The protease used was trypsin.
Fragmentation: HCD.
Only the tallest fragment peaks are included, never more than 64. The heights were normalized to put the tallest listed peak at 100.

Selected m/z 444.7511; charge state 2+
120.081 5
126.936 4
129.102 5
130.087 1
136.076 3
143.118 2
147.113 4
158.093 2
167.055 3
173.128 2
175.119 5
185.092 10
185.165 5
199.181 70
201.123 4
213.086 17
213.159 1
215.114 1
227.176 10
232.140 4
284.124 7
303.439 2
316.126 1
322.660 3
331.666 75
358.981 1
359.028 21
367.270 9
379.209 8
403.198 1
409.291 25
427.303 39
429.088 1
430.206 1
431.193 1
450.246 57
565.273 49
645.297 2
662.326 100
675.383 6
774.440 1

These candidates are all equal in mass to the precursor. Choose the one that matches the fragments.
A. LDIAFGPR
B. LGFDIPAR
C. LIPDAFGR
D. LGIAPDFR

Choice C (LIPDAFGR). Matches (b and y ions) = 1 for A, 1 for B, 8 for C and 1 for D.

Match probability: 0.99
Ion assignments:
120.081,imm(F)
158.093,y1-NH3
175.119,y1
185.092,int(PD-CO)
199.181,a2
213.086,int(PD)
215.114,y2-NH3
227.176,b2
232.140,y2
284.124,int(PDA)
322.660,y6-H2O²⁺
331.666,y6²⁺
379.209,y3
431.193,int(PDAF)
450.246,y4
565.273,y5
645.297,y6-NH3
662.326,y6